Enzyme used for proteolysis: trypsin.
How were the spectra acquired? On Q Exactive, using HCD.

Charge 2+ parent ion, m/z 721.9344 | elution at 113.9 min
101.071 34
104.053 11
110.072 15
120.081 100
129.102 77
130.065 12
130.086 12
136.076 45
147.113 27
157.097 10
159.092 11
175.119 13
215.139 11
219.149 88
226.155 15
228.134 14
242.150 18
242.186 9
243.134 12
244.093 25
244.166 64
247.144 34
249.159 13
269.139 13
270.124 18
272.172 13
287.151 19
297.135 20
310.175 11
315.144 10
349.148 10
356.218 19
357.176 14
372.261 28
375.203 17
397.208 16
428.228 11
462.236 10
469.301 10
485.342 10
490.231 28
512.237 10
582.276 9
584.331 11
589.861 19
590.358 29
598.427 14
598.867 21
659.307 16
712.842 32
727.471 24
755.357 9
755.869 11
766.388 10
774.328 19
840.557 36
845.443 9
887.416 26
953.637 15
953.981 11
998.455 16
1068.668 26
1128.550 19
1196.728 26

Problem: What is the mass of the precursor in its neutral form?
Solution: Evaluating 2 × (m/z − 1.00728) gives 1441.854 Da.

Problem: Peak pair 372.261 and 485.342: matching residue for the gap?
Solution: Observed difference: 113.081. Matching residue: leucine or isoleucine (L/I). Residue mass: 113.084.

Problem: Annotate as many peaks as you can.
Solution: [(147.113, "y1"), (244.166, "y2"), (372.261, "y3"), (485.342, "y4"), (598.427, "y5"), (727.471, "y6"), (840.557, "y7"), (953.637, "y8"), (1068.668, "y9"), (1196.728, "y10"), (598.867, "y10++"), (247.144, "b2"), (375.203, "b3"), (490.231, "b4"), (845.443, "b7"), (129.102, "y1-H2O"), (130.086, "y1-NH3"), (226.155, "y2-H2O"), (589.861, "y10-H2O++"), (590.358, "y10-NH3++"), (219.149, "a2"), (462.236, "a4"), (215.139, "internal IE-CO"), (228.134, "internal VQ"), (242.186, "internal LK"), (243.134, "internal IE"), (244.093, "internal QD"), (356.218, "internal IIE"), (357.176, "internal QDI"), (469.301, "internal IIEL"), (101.071, "immonium Q"), (120.081, "immonium F")]

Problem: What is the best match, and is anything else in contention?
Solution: FVQDIIELLKPK - firm, 99%
Another precursor seems to contribute: QWLQLDFDSYK (2+), giving y2 310.175, b2 315.144, y3 397.208, b3 428.228, y4 512.237, y5 659.307, y6 774.328, y7 887.416